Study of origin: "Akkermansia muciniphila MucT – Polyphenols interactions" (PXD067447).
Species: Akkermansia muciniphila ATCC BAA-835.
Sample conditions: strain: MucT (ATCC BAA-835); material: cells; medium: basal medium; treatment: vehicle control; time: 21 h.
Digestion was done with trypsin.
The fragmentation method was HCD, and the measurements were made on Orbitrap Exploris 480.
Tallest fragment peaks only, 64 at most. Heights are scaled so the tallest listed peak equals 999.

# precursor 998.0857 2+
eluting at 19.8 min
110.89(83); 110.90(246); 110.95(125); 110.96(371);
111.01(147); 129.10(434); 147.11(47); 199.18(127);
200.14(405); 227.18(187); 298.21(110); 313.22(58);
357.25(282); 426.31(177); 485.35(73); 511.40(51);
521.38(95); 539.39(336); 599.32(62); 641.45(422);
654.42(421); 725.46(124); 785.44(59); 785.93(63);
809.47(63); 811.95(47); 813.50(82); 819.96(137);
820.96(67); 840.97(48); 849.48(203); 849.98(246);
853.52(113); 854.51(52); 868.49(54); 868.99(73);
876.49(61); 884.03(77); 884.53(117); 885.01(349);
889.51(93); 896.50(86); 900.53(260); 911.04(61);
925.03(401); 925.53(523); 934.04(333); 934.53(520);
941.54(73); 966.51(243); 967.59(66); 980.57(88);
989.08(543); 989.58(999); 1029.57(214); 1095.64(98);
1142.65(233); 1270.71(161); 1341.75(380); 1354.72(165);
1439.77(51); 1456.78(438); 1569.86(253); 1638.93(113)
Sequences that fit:
1) LLAKIDAQLESGDRKPIK [almost certain, 99%]
Chemical formula: C88H155N25O27
Theoretical neutral mass: 1994.1524 Da
Precursor mass error: +2.2 ppm
Explained intensity: 76%
Bond coverage: 16 of 17
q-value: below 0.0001
Organism: Akkermansia muciniphila
Measured neutral mass: 1994.157 Da
Stretches of unproven order: G12-D13
Labelled peaks: 989.58 precursor-NH3^2, 989.08 precursor-H2O^2, 925.53 b17^2+i, 1456.78 y13, 129.10 y1-H2O, 641.45 y5, 654.42 b6, 200.14 int(AK), 925.03 b17^2, 1341.75 y12, 885.01 y16^2, 539.39 b5, 357.25 y3, 900.53 y8, 1569.86 y14, 849.98 y15^2+i, 1142.65 y10, 1029.57 y9, 849.48 y15^2, 227.18 b2, 426.31 b4, 1354.72 b13, 1270.71 y11, 819.96 b15^2, 199.18 a2, 725.46 b7, 853.52 b8, 1638.93 b15, 298.21 b3, 1095.64 b10, 521.38 b5-H2O, 813.50 y7, 941.54 y17^2, 485.35 y4, 868.99 b16^2+i, 876.49 y16-NH3^2, 785.44 y14^2, 313.22 int(LAK), 868.49 b16^2, 511.40 a5, 840.97 y15-NH3^2, 147.11 y1